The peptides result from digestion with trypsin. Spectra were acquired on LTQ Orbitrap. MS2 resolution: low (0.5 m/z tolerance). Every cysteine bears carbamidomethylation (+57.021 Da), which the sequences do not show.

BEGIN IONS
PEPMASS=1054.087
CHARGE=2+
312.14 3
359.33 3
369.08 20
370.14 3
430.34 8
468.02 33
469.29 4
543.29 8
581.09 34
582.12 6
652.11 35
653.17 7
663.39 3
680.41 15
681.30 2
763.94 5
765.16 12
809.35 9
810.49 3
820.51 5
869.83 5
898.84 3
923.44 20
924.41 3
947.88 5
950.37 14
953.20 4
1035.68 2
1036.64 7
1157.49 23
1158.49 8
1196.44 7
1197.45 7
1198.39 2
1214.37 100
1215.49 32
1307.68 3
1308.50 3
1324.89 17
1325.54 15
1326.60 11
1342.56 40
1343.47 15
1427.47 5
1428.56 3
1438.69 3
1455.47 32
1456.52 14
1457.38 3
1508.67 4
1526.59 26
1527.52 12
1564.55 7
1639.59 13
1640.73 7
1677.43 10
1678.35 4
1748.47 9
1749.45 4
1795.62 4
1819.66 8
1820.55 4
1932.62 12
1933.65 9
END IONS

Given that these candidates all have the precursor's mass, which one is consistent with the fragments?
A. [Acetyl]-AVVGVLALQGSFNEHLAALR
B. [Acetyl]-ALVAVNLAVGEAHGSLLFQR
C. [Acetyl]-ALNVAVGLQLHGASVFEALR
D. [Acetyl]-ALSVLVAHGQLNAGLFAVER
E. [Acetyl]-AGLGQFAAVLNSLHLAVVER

A: [Acetyl]-AVVGVLALQGSFNEHLAALR.

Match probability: 99%
Interpreted peaks: y11 at 1214.37, y12 at 1342.56, b7 at 652.11, b6 at 581.09, b5 at 468.02, y13 at 1455.47, y11 13C at 1215.49, y14 at 1526.59, y10 at 1157.49, b4 at 369.08, y8 at 923.44, y12-NH3 at 1325.54, y12 13C at 1343.47, y6 at 680.41, y13 13C at 1456.52, b10 at 950.37, y15 at 1639.59, y14 13C at 1527.52, b8 at 765.16, b19 at 1932.62, y12-NH3 13C at 1326.60, b16 at 1677.43, b17 at 1748.47, y7 at 809.35, b19 13C at 1933.65, b18 at 1819.66, y5 at 543.29, y10 13C at 1158.49, b15 at 1564.55, y15 13C at 1640.73, y11-H2O at 1196.44, b7 13C at 653.17, b6 13C at 582.12, b14 at 1427.47, y16++ at 869.83, y14++ at 763.94, y18++ at 947.88, y15++ at 820.51, b17 13C at 1749.45, y17 at 1795.62, b16 13C at 1678.35, b18 13C at 1820.55, y14-H2O at 1508.67, y8 13C at 924.41, b14 13C at 1428.56, b3 at 312.14, b4 13C at 370.14, y7 13C at 810.49, y6 13C at 681.30